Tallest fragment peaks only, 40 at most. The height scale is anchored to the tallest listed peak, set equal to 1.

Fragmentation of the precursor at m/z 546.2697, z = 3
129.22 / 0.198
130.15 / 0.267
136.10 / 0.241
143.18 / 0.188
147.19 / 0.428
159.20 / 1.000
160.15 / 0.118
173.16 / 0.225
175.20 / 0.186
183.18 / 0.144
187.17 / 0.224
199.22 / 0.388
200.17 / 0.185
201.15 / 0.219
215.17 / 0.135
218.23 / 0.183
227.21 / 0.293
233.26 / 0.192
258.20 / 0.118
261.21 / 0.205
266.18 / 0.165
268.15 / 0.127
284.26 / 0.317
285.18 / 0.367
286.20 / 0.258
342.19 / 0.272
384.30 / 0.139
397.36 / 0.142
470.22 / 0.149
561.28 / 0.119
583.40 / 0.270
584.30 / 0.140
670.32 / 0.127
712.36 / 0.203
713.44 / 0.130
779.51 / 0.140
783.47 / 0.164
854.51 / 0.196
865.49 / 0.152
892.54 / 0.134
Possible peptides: {"IPEDQEAAAEWLHK": "99%"}
Chemical formula: C73H109N19O24
Bond coverage: 5 of 13
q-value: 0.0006
From protein: 1-acyl-sn-glycerol-3-phosphate acyltransferase gamma (LOC552566, A0A7M7L6Q7)
Specificity: one end was not made by the enzyme
Stretches of unproven order: I1-A8, A9-E10
Assigned peaks:
| m/z | ion |
|---|---|
| 130.15 | y1-NH3 |
| 147.19 | y1 |
| 159.20 | immonium W |
| 183.18 | a2 |
| 199.22 | y3^2 |
| 266.18 | y2-H2O |
| 284.26 | y2 |
| 397.36 | y3 |
| 583.40 | y4 |
| 584.30 | y4 13C |
| 712.36 | b6 or y5 |
| 783.47 | y6 |
| 854.51 | y7 or b8 |

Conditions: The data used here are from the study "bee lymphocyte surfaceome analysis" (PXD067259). The sample material stems from Apis mellifera. The study maps the cell surface proteome (surfaceome) of honey bee hemocytes to catalogue proteins that mediate immune cell interactions. Hemocytes were shaved with trypsin to release surface peptides, which were analysed by shotgun proteomics alongside transcriptomics. Sample details: material: hemocytes; extract: cell-surface tryptic shaving peptides. Proteins were proteolysed with trypsin. The fragmentation method was HCD, and the measurements were made on Orbitrap Exploris 240. Low-resolution MS/MS; allow 0.5 m/z on fragment masses.